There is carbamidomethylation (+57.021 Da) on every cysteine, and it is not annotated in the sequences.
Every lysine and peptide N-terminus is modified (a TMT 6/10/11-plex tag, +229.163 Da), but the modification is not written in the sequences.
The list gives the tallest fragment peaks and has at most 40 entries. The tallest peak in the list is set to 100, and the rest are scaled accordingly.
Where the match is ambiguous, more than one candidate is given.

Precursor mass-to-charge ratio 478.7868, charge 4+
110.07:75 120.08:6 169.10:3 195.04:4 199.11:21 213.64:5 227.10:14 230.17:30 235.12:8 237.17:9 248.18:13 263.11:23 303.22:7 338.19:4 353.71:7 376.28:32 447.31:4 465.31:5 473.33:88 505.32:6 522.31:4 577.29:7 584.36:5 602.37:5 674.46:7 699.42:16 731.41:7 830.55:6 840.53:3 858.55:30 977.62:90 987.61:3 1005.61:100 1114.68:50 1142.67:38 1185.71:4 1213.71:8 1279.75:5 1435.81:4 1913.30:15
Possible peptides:
* SKPSFHAPEPK 99%
PTMs: only the fixed ones | Elemental formula: C80[13C]12H145N18[15N]3O22 | Monoisotopic mass: 1911.1187 Da | Precursor error: -0.3 ppm | Share of listed intensity explained: 84% | Backbone bonds with an ion: 8 of 10 | Observed mass: 1911.118 Da | Residues whose order the peaks leave open: S1-K2, P3-S4
Interpreted peaks: 1005.61 b5; 977.62 a5; 473.33 y2; 110.07 imm(H); 1114.68 a6; 1142.67 b6; 376.28 y1; 858.55 b4; 230.17 whole tag; 199.11 PE-CO internal; 699.42 y4; 227.10 PE internal; 237.17 y2 2+; 1213.71 b7; 674.46 b2; 830.55 a4; 120.08 imm(F); 584.36 y3-H2O; 602.37 y3; 1185.71 a7; 840.53 b4-H2O; 169.10 AP internal; 987.61 b5-H2O

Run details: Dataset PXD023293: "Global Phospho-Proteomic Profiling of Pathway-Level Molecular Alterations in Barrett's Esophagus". Origin (species): Homo sapiens. Conditions of this sample: material: esophageal biopsy; multiplexed: Barrett's esophagus, paired adjacent normal and non-Barrett's control biopsies. Digestion was done with trypsin. Note that the instrument was Q Exactive HF-X. Where isotope peaks gave a fragment's charge, it was converted to its singly charged m/z.